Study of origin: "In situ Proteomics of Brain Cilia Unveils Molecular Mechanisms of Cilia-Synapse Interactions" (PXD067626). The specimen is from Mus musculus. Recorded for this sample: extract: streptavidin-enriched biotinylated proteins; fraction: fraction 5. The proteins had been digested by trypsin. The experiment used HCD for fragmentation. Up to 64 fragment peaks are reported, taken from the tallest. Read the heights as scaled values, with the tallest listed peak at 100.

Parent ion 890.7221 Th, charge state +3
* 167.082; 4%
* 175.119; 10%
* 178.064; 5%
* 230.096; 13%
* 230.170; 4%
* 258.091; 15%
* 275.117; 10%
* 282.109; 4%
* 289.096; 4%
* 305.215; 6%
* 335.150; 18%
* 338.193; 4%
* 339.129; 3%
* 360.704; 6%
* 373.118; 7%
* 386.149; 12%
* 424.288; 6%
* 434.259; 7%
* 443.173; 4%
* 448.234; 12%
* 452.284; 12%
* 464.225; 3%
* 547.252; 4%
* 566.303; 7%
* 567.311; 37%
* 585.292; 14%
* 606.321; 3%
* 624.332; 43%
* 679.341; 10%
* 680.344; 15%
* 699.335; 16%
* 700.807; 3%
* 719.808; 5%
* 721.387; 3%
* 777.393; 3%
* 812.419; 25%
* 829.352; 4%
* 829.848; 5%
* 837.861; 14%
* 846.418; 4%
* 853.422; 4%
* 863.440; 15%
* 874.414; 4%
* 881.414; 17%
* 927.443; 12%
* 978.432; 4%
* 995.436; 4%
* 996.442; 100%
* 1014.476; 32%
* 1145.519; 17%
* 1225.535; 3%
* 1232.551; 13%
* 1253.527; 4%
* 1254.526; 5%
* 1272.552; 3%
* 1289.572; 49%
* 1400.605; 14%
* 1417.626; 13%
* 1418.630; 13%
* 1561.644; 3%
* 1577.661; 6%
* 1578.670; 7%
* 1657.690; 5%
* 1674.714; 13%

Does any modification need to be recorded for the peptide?
Yes, it carries a TMTpro tag on the N-terminus, carbamidomethylation on C5, carbamidomethylation on C8 and carbamidomethylation on C19.

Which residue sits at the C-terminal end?
R = arginine.

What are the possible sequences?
{"[TMTpro]-FDGPC[Carbamidomethyl]DPC[Carbamidomethyl]QGSMSDLNHIC[Carbamidomethyl]R": "almost certain, 99%"}

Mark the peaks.
175.119 y(1)
335.150 y(2)
448.234 y(3)
585.292 y(4)
699.335 y(5)
812.419 y(6)
927.443 y(7)
464.225 y(7)^2+
1014.476 y(8)
1145.519 y(9)
1232.551 y(10)
1289.572 y(11)
1417.626 y(12)
1577.661 y(13)
1674.714 y(14)
837.861 y(14)^2+
452.284 b(1)
567.311 b(2)
624.332 b(3)
721.387 b(4)
881.414 b(5)
996.442 b(6)
1253.527 b(8)
1272.552 y(11)-NH3
1400.605 y(12)-NH3
700.807 y(12)-NH3^2+
1657.690 y(14)-NH3
829.352 y(14)-NH3^2+
606.321 b(3)-H2O
978.432 b(6)-H2O
424.288 a(1)
853.422 a(5)
1225.535 a(8)
230.096 internal-PC[Carbamidomethyl]-CO
258.091 internal-PC[Carbamidomethyl]
289.096 internal-C[Carbamidomethyl]Q
373.118 internal-PC[Carbamidomethyl]D
386.149 internal-PC[Carbamidomethyl]Q
443.173 internal-PC[Carbamidomethyl]QG
305.215 whole tag
829.848 y(14)-NH3^2+ isotope
1254.526 b(8) isotope
1418.630 y(12) isotope
1578.670 y(13) isotope

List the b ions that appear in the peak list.
b1, b2, b3, b4, b5, b6 and b8.

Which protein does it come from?
Agrin (Agrn, A2ASQ1), residues 208 to 227.

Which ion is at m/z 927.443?
At m/z 927.443: y(7), corresponding to the last 7 residues (DLNHICR), charge 1+.

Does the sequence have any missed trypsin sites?
None were missed.